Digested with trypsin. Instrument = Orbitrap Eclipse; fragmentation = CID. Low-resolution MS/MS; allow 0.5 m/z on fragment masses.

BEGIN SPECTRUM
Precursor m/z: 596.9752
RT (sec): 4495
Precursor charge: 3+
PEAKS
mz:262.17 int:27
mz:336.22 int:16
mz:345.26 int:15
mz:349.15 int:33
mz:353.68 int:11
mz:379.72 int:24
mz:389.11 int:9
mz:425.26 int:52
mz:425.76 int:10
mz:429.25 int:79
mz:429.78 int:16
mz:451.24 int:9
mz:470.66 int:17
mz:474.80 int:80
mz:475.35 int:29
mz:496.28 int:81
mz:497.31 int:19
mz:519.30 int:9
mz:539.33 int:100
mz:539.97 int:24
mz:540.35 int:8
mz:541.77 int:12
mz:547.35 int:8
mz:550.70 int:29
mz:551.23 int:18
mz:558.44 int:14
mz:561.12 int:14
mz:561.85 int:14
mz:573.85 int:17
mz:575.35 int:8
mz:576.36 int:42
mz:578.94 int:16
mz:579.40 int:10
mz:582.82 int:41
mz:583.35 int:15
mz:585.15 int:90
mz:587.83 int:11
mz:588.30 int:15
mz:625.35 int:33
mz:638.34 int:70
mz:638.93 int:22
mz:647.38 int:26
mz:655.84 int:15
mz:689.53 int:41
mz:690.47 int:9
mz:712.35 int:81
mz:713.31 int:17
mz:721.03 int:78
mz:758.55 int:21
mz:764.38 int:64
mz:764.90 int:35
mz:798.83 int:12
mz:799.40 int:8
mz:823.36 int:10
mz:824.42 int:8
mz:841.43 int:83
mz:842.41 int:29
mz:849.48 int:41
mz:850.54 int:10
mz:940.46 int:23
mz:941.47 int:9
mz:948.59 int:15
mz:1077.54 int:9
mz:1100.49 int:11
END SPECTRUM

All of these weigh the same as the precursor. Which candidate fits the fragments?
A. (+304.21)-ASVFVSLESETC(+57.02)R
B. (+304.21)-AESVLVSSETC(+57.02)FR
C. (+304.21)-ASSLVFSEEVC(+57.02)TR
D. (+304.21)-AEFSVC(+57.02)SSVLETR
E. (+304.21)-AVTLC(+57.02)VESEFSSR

Answer E: (+304.21)-AVTLC(+57.02)VESEFSSR. Matched b and y ions: 2 for A, 4 for B, 1 for C, 0 for D and 16 for E.

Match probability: 99%
Annotation:
262.17  y2
349.15  y3
496.28  y4
625.35  y5
712.35  y6
841.43  y7
940.46  y8
470.66  y8(2+)
1100.49  y9
550.70  y9(2+)
475.35  b2
576.36  b3
689.53  b4
849.48  b5
948.59  b6
474.80  b6(2+)
1077.54  b7
539.33  b7(2+)
582.82  b8(2+)
647.38  b9(2+)
721.03  b10(2+)
764.38  b11(2+)
823.36  y7-H2O
558.44  b3-H2O
573.85  b8-H2O(2+)
638.34  b9-H2O(2+)
497.31  y4 isotope
690.47  b4 isotope
713.31  y6 isotope
842.41  y7 isotope
850.54  b5 isotope
941.47  y8 isotope